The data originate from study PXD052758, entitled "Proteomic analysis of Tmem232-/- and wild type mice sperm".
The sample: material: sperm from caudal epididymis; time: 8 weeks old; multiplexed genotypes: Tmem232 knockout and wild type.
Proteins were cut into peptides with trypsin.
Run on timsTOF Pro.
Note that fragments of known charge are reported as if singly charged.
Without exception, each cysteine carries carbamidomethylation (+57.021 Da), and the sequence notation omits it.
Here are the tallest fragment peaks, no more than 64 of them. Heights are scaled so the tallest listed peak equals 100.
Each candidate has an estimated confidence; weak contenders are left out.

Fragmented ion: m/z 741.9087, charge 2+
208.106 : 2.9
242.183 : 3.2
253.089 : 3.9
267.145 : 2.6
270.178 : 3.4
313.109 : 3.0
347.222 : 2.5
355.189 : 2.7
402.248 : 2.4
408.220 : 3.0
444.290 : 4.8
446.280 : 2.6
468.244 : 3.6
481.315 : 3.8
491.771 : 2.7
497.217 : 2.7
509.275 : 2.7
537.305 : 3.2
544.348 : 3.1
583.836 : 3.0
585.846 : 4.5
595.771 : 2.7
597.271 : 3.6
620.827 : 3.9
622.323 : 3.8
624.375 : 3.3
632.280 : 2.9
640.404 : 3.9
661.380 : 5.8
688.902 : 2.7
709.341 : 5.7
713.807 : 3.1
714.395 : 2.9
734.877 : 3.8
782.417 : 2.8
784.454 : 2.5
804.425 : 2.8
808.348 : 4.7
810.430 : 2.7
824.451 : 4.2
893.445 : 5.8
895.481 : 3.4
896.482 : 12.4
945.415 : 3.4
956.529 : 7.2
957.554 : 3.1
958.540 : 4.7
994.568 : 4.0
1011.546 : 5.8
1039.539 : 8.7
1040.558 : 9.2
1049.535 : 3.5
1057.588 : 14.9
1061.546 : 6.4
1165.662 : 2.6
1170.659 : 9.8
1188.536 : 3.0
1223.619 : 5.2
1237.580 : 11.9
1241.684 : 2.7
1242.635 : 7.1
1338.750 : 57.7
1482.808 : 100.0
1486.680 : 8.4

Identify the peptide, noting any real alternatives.
#1 GSPAITCRPVPSIK | 0.99

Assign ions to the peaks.
347.222 y3; 444.290 y4; 640.404 y6; 956.529 y8; 1057.588 y9; 1170.659 y10; 585.846 y10 2+; 1241.684 y11; 1338.750 y12; 1039.539 b10; 1223.619 b12; 1040.558 y9-NH3; 661.380 y12-NH3 2+; 408.220 b5-H2O; 509.275 b6-H2O; 1011.546 a10; 1482.808 parent

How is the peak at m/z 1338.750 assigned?
m/z 1338.750 represents y12, namely the last 12 residues (PAITCRPVPSIK), charge 1+.